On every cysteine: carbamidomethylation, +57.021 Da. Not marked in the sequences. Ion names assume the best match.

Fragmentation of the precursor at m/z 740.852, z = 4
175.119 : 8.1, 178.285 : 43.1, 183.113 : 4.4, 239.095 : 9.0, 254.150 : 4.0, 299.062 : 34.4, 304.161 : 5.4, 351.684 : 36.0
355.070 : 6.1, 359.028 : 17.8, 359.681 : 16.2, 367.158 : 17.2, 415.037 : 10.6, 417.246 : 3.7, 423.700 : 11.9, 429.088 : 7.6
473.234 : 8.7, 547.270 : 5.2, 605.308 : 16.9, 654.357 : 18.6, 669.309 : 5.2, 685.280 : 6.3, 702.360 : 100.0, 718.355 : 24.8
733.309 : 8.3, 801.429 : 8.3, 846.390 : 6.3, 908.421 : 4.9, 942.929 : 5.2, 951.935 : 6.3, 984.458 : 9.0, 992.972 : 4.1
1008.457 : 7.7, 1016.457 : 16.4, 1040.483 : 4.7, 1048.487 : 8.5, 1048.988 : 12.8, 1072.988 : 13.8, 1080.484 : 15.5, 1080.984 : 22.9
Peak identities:
y1: 175.12
y2: 304.16
y3: 417.25
y5: 605.31
y6: 702.36
y6(2+): 351.68
y7: 801.43
b5: 733.31
b5(2+): 367.16
b6: 846.39
b6(2+): 423.70
b7(2+): 473.23
b14(2+): 908.42
b15(2+): 951.94
b16(2+): 1016.46
b17(2+): 1080.48
b5-64: 669.31
b15-18(2+): 942.93
internal-VPG: 254.15
internal-PDQSEQ: 685.28
b17(2+) M+1: 1080.98
Proposed sequence: M(ox)RHYEIVFM(ox)VHPDQSEQVPGMIER
Confidence in the match: firm, 99%
PTMs: oxidation on M1 and oxidation on M9
Formula: C128H198N36O39S3
Intensity explained: 55%
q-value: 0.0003
Protein's organism: Escherichia coli
Order taken from the database: M1-E5, F8-Q14, G20-M21

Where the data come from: Organism(s): Escherichia coli. Conditions of this sample: run type: fraction series; strain: K12; material: affinity pull-down eluate from cell lysate; genotype: SPA-tagged nusG; treatment: anti-FLAG pull-down, bait NusG; extract: sulfo-SDA crosslinked tryptic peptides, peptide size exclusion fraction; fraction: SEC fraction 07. Digestion enzyme: trypsin. Instrument = Orbitrap Fusion Lumos.